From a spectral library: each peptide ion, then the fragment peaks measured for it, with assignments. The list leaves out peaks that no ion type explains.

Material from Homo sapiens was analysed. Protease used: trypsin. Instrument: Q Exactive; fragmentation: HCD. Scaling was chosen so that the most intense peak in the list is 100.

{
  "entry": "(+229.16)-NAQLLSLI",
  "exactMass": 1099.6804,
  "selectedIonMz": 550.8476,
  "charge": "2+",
  "mass": [132.10, 173.13, 183.11, 201.12, 230.17, 245.19, 316.22, 344.21, 387.26, 415.25, 515.31, 526.28, 543.31, 628.40, 639.37, 656.39, 741.48, 769.48, 828.52, 838.50, 856.51],
  "y": [3, 21, 2, 8, 12, 7, 1, 13, 7, 20, 9, 3, 100, 13, 6, 57, 4, 19, 3, 30, 12],
  "assignment": ["y1", "internal LS-CO", "internal LS-H2O", "internal LS", "cleaved tag", "y2", "a1", "b1", "a2", "b2", "a3", "b3-NH3", "b3", "a4", "b4-NH3", "b4", "a5", "b5", "a6", "b6-H2O", "b6"]
}
Certainty: 99%

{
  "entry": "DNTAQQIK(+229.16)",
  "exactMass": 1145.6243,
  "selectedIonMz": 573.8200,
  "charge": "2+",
  "mass": [145.10, 155.08, 173.09, 200.10, 202.08, 212.07, 213.05, 230.08, 230.17, 257.12, 303.13, 313.11, 314.10, 328.16, 331.13, 376.28, 384.15, 385.13, 402.16, 489.36, 512.21, 599.41, 600.39, 617.42, 727.47, 728.45, 745.48, 816.51],
  "y": [2, 2, 2, 4, 5, 5, 9, 33, 34, 4, 2, 44, 4, 2, 12, 100, 12, 2, 4, 65, 2, 6, 17, 42, 4, 19, 23, 15],
  "assignment": ["internal TA-CO", "internal TA-H2O", "internal TA", "internal AQ", "a2", "b2-H2O", "b2-NH3", "b2", "cleaved tag", "internal QQ", "a3", "b3-H2O", "b3-NH3", "internal AQQ", "b3", "y1", "b4-H2O", "b4-NH3", "b4", "y2", "b5-H2O", "y3-H2O", "y3-NH3", "y3", "y4-H2O", "y4-NH3", "y4", "y5"]
}
Certainty: 99%

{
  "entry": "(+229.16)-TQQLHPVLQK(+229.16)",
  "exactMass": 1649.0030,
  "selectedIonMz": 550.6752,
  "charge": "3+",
  "mass": [169.13, 197.13, 230.17, 235.12, 310.21, 331.22, 376.28, 407.27, 419.24, 459.28, 487.31, 504.33, 559.34, 587.34, 617.42, 672.42, 700.42, 716.49, 809.48, 813.54, 837.48],
  "y": [36, 23, 62, 4, 5, 8, 82, 4, 19, 25, 8, 37, 17, 100, 65, 23, 79, 17, 11, 45, 15],
  "assignment": ["internal PV-CO", "internal PV", "cleaved tag", "internal HP", "internal PVL", "b1", "y1", "y5 2+", "b5 2+", "b2", "y2-NH3", "y2", "a3", "b3", "y3", "a4", "b4", "y4", "a5", "y5", "b5"]
}
Certainty: 99%

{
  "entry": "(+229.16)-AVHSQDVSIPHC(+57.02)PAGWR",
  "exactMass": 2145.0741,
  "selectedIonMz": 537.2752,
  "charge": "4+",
  "mass": [133.04, 158.09, 175.12, 187.11, 207.12, 216.10, 226.12, 230.17, 235.12, 269.17, 301.21, 312.69, 329.13, 367.71, 372.28, 376.72, 400.28, 418.22, 425.22, 434.23, 483.76, 489.26, 509.34, 518.27, 527.28, 569.28, 574.82, 586.31, 746.34, 883.40, 980.45],
  "y": [13, 8, 28, 8, 15, 9, 10, 42, 33, 21, 36, 8, 8, 14, 13, 14, 60, 8, 19, 80, 21, 16, 10, 86, 37, 13, 15, 100, 41, 9, 28],
  "assignment": ["imm C(cam)", "y1-NH3", "y1", "internal VS", "internal PH-CO", "internal SQ", "internal PAG", "cleaved tag", "internal PH", "b3 2+", "b1", "b4 2+", "internal C(+57.02)PA", "b5-H2O 2+", "a2", "b5 2+", "b2", "y3", "b6-H2O 2+", "b6 2+", "b7 2+", "y4", "a3", "b8-H2O 2+", "b8 2+", "y5-NH3", "b9-H2O 2+", "y5", "y6", "y7", "y8"]
}
Certainty: 99%